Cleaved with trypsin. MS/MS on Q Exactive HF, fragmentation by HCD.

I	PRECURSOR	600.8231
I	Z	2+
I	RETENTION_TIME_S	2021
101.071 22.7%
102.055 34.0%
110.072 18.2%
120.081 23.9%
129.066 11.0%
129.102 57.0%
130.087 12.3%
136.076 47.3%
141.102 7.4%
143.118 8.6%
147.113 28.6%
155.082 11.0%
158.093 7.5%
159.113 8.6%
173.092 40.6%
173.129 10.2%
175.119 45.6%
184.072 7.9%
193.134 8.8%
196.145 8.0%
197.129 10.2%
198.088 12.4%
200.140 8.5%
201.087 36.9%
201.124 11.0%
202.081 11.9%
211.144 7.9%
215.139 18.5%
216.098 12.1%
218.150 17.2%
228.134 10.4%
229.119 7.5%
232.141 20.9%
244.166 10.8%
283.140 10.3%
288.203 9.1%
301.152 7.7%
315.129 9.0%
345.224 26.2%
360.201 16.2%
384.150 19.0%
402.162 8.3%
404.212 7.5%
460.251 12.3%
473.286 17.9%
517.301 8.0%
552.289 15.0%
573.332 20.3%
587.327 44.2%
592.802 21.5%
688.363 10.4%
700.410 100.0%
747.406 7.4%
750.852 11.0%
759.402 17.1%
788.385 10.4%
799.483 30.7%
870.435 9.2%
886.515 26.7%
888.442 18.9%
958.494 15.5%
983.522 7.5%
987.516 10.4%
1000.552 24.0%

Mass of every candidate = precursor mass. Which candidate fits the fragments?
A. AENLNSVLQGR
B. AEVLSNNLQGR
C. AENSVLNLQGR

C; AENSVLNLQGR. Compare the matched b and y ions: 8 for A, 8 for B and 12 for C.

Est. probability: 99%
Peak labels:
700.410,y6
175.119,y1
587.327,y5
173.092,a2
201.087,b2
102.055,E immonium
799.483,y7
886.515,y8
1000.552,y9
101.071,Q immonium
232.141,y2
384.150,b4-H2O
473.286,y4
360.201,y3
283.140,int(NSV-H2O)
315.129,b3
402.162,b4
301.152,int(NSV)
158.093,y1-NH3
983.522,y9-NH3